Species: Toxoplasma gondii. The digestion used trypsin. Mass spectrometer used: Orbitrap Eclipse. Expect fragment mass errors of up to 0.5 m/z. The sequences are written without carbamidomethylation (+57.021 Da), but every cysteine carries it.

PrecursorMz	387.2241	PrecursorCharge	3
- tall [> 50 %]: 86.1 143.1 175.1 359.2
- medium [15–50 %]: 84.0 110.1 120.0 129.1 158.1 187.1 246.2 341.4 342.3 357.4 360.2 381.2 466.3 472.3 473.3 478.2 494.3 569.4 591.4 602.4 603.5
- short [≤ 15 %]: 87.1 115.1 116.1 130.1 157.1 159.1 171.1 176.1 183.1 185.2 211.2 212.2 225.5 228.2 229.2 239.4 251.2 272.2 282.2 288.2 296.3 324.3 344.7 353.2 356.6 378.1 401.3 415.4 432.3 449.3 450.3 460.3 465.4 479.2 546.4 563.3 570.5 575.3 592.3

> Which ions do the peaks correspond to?
86.1 (L/I immonium); 110.1 (H immonium); 115.1 (b2); 157.1 (y1-H2O); 158.1 (y1-NH3); 175.1 (y1); 228.2 (y2-H2O); 229.2 (y2-NH3); 246.2 (y2); 296.3 (b6(2+)); 344.7 (b7(2+)); 353.2 (a4); 359.2 (y3); 360.2 (y3 M+1); 381.2 (b4); 401.3 (b8(2+)); 472.3 (y4); 494.3 (b5); 569.4 (y5); 570.5 (y5 M+1); 591.4 (b6); 592.3 (b6 M+1)

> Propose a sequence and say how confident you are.
- GGEHIPPLLAR: 0.99

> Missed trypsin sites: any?
No, none.

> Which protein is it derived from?
Dipeptidyl peptidase 1 (CPC2, A0A125YLA1), residues 638 to 648.

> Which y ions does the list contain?
y1, y2, y3, y4 and y5.

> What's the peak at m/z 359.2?
m/z 359.2 represents y3, namely the last 3 residues (LAR), charge 1+.